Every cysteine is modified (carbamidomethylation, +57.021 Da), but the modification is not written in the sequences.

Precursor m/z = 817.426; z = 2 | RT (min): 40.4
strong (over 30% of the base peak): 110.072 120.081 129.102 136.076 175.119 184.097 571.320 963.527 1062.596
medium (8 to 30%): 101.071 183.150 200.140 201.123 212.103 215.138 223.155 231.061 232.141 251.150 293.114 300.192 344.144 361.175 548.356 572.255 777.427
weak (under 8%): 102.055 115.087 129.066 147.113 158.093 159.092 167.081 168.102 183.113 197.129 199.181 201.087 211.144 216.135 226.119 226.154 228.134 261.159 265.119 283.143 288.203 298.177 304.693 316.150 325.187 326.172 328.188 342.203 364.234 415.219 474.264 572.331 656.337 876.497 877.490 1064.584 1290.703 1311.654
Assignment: DDIK(succ)VSVNDFIIR [99%]
Mods: succinylation on K4; Formula: C72H116N18O25; Calculated monoisotopic mass: 1632.8359 Da; Bonds covered: 9 of 12; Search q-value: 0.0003; Protein match: Pyruvate dehydrogenase protein X component, mitochondrial (Pdhx, Q8BKZ9); Species: Mus musculus; Precursor neutral mass: 1632.837 Da
Ions assigned: 120.081 imm F | 158.093 y1-17 | 175.119 y1 | 231.061 b2 | 288.203 y2 | 316.150 a3 | 344.144 b3 | 415.219 int(K(succ)VS) | 548.356 y4 | 572.255 b4 | 777.427 y6 | 876.497 y7 | 963.527 y8 | 1062.596 y9 | 1290.703 y10

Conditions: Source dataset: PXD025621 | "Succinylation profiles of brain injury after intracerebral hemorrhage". Species sampled: Mus musculus. Experimental condition: strain: C57BL/6; material: brain tissue; treatment: sham (saline injection); time: 3 days after surgery; extract: succinyllysine-enriched peptides. Peptides were generated by digestion with trypsin. Fragmentation by HCD; spectra measured on Q Exactive HF.